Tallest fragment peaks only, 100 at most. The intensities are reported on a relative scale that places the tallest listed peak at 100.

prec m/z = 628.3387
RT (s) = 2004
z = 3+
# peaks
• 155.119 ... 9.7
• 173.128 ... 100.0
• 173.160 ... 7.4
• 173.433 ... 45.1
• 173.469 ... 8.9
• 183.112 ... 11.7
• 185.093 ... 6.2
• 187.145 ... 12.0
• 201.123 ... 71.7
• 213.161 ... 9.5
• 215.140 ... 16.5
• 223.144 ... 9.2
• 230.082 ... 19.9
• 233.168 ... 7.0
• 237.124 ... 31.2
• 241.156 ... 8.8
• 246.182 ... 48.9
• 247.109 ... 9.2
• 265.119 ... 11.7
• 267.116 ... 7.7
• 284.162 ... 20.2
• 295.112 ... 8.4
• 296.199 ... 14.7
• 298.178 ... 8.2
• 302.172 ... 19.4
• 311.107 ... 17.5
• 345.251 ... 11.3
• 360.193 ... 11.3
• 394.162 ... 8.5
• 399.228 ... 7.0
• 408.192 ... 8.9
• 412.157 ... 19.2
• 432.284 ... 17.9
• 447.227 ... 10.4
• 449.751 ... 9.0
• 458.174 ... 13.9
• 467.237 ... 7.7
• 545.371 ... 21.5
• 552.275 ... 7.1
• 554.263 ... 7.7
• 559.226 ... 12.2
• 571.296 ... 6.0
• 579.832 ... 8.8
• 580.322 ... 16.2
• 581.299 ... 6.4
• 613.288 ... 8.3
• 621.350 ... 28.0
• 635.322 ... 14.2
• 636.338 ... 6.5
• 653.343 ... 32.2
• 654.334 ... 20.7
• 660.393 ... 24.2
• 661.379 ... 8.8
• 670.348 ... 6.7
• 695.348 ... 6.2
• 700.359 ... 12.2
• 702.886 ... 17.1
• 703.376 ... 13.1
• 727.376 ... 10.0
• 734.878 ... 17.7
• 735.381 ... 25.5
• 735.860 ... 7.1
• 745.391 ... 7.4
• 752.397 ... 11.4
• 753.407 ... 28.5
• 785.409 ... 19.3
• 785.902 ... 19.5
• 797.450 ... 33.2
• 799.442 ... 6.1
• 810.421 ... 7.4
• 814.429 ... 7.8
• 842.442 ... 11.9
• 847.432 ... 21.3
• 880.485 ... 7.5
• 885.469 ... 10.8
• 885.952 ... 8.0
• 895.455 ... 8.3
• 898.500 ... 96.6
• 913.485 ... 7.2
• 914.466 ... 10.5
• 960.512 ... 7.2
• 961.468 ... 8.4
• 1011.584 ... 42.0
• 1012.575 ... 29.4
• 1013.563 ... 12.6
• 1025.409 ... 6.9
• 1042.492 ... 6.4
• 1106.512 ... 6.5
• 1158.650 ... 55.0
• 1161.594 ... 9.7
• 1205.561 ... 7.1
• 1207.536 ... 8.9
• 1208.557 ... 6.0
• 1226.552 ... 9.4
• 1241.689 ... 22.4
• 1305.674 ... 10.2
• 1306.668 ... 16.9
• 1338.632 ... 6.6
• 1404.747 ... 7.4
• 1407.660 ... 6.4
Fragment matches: 246.18 -> y2 | 345.25 -> y3 | 173.13 -> y3^2 | 432.28 -> y4 | 545.37 -> y5 | 660.39 -> y6 | 797.45 -> y7 | 399.23 -> y7^2 | 898.50 -> y8 | 449.75 -> y8^2 | 1011.58 -> y9 | 1158.65 -> y10 | 579.83 -> y10^2 | 1305.67 -> y11 | 653.34 -> y11^2 | 734.88 -> y12^2 | 785.41 -> y13^2 | 885.47 -> y15^2 | 201.12 -> b2 | 1338.63 -> b11 | 880.49 -> y8-18 | 1241.69 -> y11-64 | 621.35 -> y11-64^2 | 1404.75 -> y12-64 | 753.41 -> y13-64^2 | 183.11 -> b2-18 | 296.20 -> b3-18 | 810.42 -> b14-18^2 | 187.15 -> int. LT-28 | 215.14 -> int. LT | 237.12 -> int. TY-28 | 247.11 -> int. TY-18 | 265.12 -> int. TY | 267.12 -> int. M(+15.99)F-28 | 284.16 -> int. SLT-18 | 295.11 -> int. M(+15.99)F | 302.17 -> int. SLT | 311.11 -> int. YM(+15.99) | 408.19 -> int. M(+15.99)FI | 412.16 -> int. TYM(+15.99) | 458.17 -> int. YM(+15.99)F | 559.23 -> int. TYM(+15.99)F | 735.38 -> y12^2+i
Peptide matches:
  LSLTYM(+15.99)FITHDLSVVK [99%]
Chemical formula: C87H139N19O25S
Calculated monoisotopic mass: 1881.9910 Da
Precursor mass error: +1.7 ppm
Share of listed intensity explained: 62%
Cleavages seen: 14 of 15
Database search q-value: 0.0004
From protein: ABC transporter, ATP-binding protein (oppF4, D5RBU9)
Species: Fusobacterium nucleatum
Order not fixed by the main ion series: V15-K16

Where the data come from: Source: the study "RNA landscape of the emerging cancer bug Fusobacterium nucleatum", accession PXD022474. The material is from Fusobacterium nucleatum subsp. nucleatum ATCC 23726. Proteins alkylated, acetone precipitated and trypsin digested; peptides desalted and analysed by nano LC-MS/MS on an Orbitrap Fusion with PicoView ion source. Sample conditions: strain: ATCC 23726. Protease used: trypsin. Peptides were fragmented with HCD and the spectra were recorded on Orbitrap Fusion.